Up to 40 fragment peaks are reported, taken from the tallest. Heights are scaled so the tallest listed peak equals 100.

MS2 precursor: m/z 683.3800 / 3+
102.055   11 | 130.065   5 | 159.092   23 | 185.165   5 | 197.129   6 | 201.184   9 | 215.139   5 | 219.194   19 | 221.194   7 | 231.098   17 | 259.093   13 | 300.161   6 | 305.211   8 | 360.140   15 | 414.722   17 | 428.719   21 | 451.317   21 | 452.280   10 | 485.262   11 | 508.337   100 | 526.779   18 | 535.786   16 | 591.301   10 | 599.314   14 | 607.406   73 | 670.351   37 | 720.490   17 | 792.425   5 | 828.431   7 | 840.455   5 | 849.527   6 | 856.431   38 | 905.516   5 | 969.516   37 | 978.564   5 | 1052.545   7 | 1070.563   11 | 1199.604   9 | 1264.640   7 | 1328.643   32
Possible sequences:
* (+304.21)-FM(+15.99)AWLTEEIVGK(+304.21) [confident]
PTMs: an iTRAQ 8-plex tag on the N-terminus, oxidation on M2 and an iTRAQ 8-plex tag on K12
Theoretical neutral mass: 2047.1274 Da
Matched intensity: 77%
Bonds covered: 11 of 11
Organism: Phaeodactylum tricornutum
Measured neutral mass: 2047.118 Da
Order not fixed by the main ion series: none
What each peak is:
102.055   11 imm(E) | 130.065   5 unknown | 159.092   23 imm(W) | 185.165   5 unknown | 197.129   6 int(LT-H2O) | 201.184   9 unknown | 215.139   5 int(LT) | 219.194   19 unknown | 221.194   7 unknown | 231.098   17 int(TE) | 259.093   13 int(EE) | 300.161   6 unknown | 305.211   8 whole tag | 360.140   15 int(TEE) | 414.722   17 unknown | 428.719   21 unknown | 451.317   21 y1 | 452.280   10 b1 | 485.262   11 unknown | 508.337   100 y2 | 526.779   18 unknown | 535.786   16 unknown | 591.301   10 unknown | 599.314   14 b2 | 607.406   73 y3 | 670.351   37 b3 | 720.490   17 y4 | 792.425   5 unknown | 828.431   7 a4 | 840.455   5 unknown | 849.527   6 y5 | 856.431   38 b4 | 905.516   5 b5-CH4SO | 969.516   37 b5 | 978.564   5 unknown | 1052.545   7 b6-H2O | 1070.563   11 b6 | 1199.604   9 b7 | 1264.640   7 b8-CH4SO | 1328.643   32 b8

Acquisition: The sample was sourced from Phaeodactylum tricornutum. Experimental condition: material: cells. The proteins underwent trypsin digestion. Measured on LTQ Orbitrap Velos.